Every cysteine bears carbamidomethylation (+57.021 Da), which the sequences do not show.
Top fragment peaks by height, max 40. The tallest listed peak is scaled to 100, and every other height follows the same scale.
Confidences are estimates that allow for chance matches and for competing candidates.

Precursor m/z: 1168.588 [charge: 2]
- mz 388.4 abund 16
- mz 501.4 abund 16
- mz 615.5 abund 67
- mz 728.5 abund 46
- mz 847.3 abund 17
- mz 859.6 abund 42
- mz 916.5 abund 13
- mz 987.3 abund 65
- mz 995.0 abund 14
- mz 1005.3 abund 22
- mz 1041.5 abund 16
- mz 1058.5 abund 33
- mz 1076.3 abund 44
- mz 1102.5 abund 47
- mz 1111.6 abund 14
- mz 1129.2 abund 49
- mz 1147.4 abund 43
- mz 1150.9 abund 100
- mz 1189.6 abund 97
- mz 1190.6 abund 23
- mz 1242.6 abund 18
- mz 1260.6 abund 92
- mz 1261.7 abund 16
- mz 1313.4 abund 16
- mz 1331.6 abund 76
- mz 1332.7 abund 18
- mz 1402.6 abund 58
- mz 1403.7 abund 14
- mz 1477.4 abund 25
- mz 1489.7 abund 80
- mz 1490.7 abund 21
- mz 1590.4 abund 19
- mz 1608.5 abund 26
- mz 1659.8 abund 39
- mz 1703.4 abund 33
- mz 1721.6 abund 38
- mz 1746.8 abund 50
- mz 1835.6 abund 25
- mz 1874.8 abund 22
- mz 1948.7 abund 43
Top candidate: NYALQSGLSAAASNEMLNLVNR, very high
Modifications: none | Formula: C98H162N30O34S | Calculated mass: 2335.1590 Da | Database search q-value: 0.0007 | Protein: Major ampullate spidroin 3B variant 1 (MaSp3B1, A0A8X6QY90) | Position in protein: 540-561 | Species: Nephila pilipes | Precursor neutral mass: 2335.161 Da | Order not fixed by the main ion series: Y2-A3, G7-L8, N14-E15, V20-R22
Identified fragments: y(3) at 388.4, y(4) at 501.4, y(5) at 615.5, y(6) at 728.5, b(8) at 847.3, y(7) at 859.6, b(9)-H2O at 916.5, b(10)-H2O at 987.3, y(19)(2+) at 995.0, b(10) at 1005.3, b(11)-H2O at 1058.5, b(11) at 1076.3, y(9) at 1102.5, y(21)(2+) at 1111.6, b(12) at 1147.4, y(10) at 1189.6, y(10) 13C at 1190.6, y(11)-H2O at 1242.6, y(11) at 1260.6, y(11) 13C at 1261.7, y(12) at 1331.6, y(12) 13C at 1332.7, y(13) at 1402.6, y(13) 13C at 1403.7, b(15) at 1477.4, y(14) at 1489.7, y(14) 13C at 1490.7, b(16)-H2O at 1590.4, b(16) at 1608.5, y(16) at 1659.8, b(17) at 1721.6, y(17) at 1746.8, b(18) at 1835.6, y(18) at 1874.8, b(19) at 1948.7

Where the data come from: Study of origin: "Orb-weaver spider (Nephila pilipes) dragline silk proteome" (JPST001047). Taxonomy: Nephila pilipes. Protease for the digest: trypsin. Data were collected on LTQ Orbitrap. MS2 resolution: low (0.5 m/z tolerance).